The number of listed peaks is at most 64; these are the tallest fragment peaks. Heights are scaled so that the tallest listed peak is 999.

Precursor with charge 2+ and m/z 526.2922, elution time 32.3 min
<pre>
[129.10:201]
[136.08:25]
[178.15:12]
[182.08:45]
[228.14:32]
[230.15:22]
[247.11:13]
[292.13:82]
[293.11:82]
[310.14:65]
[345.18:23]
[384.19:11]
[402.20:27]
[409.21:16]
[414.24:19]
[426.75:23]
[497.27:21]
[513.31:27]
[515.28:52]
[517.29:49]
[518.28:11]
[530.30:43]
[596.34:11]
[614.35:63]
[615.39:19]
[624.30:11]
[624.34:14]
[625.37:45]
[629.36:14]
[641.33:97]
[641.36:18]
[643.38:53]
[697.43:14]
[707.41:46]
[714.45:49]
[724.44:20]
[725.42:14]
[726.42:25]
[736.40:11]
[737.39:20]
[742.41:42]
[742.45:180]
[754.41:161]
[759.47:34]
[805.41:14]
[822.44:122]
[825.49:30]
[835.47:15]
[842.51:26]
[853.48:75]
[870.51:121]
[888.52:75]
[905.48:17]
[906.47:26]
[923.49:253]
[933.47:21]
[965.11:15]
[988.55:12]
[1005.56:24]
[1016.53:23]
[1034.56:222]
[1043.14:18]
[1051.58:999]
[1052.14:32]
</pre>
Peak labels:
1051.58  prec
923.49  y8
742.45  b7
822.44  y7
870.51  b8
293.11  y2-NH3
292.13  y2-H2O
853.48  b8-NH3
310.14  y2
643.38  b6
517.29  prec-H2O++
714.45  a7
707.41  y6
625.37  b6-H2O
182.08  y1
530.30  b5
402.20  b4
906.47  y8-NH3
842.51  a8
136.08  Imm-Y
426.75  b8-H2O++
345.18  b3
230.15  b2
724.44  b7-H2O
414.24  internal DGKI
615.39  a6
905.48  y8-H2O
409.21  y3
805.41  y7-NH3
725.42  b7-NH3
384.19  b4-H2O
Candidates, best first: {"KTDGKIVQY": 0.99}
Modified residues: none
Elemental formula: C47H78N12O15
Calculated mass: 1050.5710 Da
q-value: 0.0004
Taxon: Homo sapiens
Precursor neutral mass: 1050.570 Da
Order not shown by the fragments: none

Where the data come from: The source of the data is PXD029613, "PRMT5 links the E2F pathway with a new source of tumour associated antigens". The sample material stems from Homo sapiens. Experimental condition: strain: HCT116; material: colon cancer cells. Take into account that no protease digestion was applied to these peptides. Acquired on Orbitrap Fusion Lumos.